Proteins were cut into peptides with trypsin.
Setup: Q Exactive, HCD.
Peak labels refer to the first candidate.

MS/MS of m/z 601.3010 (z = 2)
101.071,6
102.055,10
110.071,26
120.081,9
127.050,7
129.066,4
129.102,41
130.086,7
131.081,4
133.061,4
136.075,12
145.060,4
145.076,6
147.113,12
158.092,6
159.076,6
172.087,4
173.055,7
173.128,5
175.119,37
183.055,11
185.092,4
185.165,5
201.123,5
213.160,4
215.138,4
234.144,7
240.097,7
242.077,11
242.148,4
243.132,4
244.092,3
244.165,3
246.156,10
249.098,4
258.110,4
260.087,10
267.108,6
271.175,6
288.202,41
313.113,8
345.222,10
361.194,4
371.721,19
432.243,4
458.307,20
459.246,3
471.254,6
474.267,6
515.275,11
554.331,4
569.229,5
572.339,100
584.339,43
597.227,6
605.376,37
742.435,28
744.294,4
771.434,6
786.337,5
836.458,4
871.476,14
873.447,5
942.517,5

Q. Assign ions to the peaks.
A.
102.055	imm. E
110.071	imm. H
120.081	imm. F
145.060	a2
158.092	y1-NH3
173.055	b2
175.119	y1
242.077	b3-H2O
246.156	y2
260.087	b3
313.113	b4-H2O
345.222	y3
371.721	y6²⁺
458.307	y4
515.275	y9²⁺
569.229	a6
597.227	b6
605.376	y5
742.435	y6
744.294	b7
871.476	y7
942.517	y8

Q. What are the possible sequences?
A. GDSAEHFLVAR [almost certain, 99%]

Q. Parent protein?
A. rRNA methyltransferase 2, mitochondrial (Mrm2, Q9VDT6), residues 232 to 242.